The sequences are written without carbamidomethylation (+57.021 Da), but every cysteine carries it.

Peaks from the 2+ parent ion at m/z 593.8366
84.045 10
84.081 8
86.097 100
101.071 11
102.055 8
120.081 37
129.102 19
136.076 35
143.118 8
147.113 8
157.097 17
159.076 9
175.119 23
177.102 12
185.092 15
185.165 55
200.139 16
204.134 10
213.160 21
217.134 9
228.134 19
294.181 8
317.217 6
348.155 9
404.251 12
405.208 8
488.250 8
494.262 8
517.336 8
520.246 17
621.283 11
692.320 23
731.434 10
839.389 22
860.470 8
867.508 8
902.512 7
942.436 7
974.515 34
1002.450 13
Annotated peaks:
- 147.113: y1 +K
- 204.134: y2 +G
- 317.217: y3 +L
- 404.251: y4 +S
- 517.336: y5 +L
- 731.434: y7 +DV
- 860.470: y8 +E
- 974.515: y9 +N
- 213.160: b2 +VL
- 129.102: y1-H2O
- 185.165: a2
- 200.139: int. LN-CO
- 228.134: int. LN
- 84.045: E-H2O immonium
- 84.081: K-NH3 immonium
- 86.097: L/I immonium
- 102.055: E immonium
Peptide matches:
  VLNEDVLSLGK (0.99)
Chemical formula: C52H91N13O18 | Calculated mass: 1185.6605 Da | Matched intensity: 52% | Cleavages seen: 8 of 10 | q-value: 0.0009 | Neutral mass: 1185.659 Da | Termini: one end was not made by the enzyme | Order taken from the database: V1-L2, D5-V6

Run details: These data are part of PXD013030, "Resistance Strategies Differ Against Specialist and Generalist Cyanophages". The sample: organism: Synechococcus; treatment: cyanophage infection. The proteins underwent trypsin digestion. The fragmentation method was HCD, and the measurements were made on Q Exactive.